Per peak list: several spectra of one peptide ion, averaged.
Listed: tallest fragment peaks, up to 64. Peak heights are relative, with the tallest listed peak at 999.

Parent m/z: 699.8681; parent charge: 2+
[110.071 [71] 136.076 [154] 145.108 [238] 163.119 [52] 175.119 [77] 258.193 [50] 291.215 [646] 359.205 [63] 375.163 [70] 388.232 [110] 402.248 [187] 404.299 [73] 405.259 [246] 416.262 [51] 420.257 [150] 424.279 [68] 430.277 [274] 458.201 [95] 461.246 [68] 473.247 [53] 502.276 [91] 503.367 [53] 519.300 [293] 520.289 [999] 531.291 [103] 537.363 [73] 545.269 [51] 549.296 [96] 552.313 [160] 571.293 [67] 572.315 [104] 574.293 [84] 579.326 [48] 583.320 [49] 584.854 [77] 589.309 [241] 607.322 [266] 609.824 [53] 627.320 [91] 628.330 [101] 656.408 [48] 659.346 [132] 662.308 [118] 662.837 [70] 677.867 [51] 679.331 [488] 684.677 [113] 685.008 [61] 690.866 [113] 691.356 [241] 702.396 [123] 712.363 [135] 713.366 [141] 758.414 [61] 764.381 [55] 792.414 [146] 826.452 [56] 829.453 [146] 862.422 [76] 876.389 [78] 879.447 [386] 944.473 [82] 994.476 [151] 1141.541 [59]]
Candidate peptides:
- [iTRAQ4plex]-LFDSIC[Carbamidomethyl]NNK[iTRAQ4plex]	99%
Theoretical neutral mass: 1397.7217 Da
Order not fixed by the main ion series: none
Interpreted peaks:
- 145.108: intact tag
- 258.193: b(1)
- 291.215: y(1)
- 388.232: y(2)-17
- 405.259: b(2)
- 502.276: b(3)-18
- 519.300: y(3)
- 520.289: b(3)
- 579.326: a(4)
- 589.309: b(4)-18
- 607.322: b(4)
- 662.308: y(4)-17
- 679.331: y(4)
- 690.866: prec-18^2
- 691.356: prec-17^2
- 702.396: b(5)-18
- 792.414: y(5)
- 862.422: b(6)-18
- 879.447: y(6)
- 994.476: b(7)
- 1141.541: y(8)

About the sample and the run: Source species: Plasmodium falciparum. The experiment used HCD for fragmentation.